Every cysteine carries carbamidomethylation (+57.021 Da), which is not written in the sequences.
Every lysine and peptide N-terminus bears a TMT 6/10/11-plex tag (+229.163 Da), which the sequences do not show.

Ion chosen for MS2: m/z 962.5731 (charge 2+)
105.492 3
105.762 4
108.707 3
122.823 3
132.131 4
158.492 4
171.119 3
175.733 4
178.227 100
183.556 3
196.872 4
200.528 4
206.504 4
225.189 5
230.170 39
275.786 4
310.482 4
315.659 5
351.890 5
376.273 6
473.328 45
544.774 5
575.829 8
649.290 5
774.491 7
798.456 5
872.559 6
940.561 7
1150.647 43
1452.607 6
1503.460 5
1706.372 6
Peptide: VKGEYDVTTPK (98%)
Mods: only the fixed ones
Mass error: +1.6 ppm
Backbone bonds with an ion: 5 of 10
Protein: AHNAK nucleoprotein (Ahnak, A0ABK0LFP9)
Protein's organism: Rattus norvegicus
Stretches of unproven order: K2-E4, Y5-D6, V7-T9
Peak labels:
473.33  y2
1150.65  b6
230.17  intact tag
575.83  b6(2+)
774.49  y5
872.56  b4
376.27  y1
798.46  y10(2+)

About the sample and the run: The origin of the sample is Rattus norvegicus. Proteolysis was carried out with trypsin. Mass spectrometer: Q Exactive. Fragmentation method: HCD.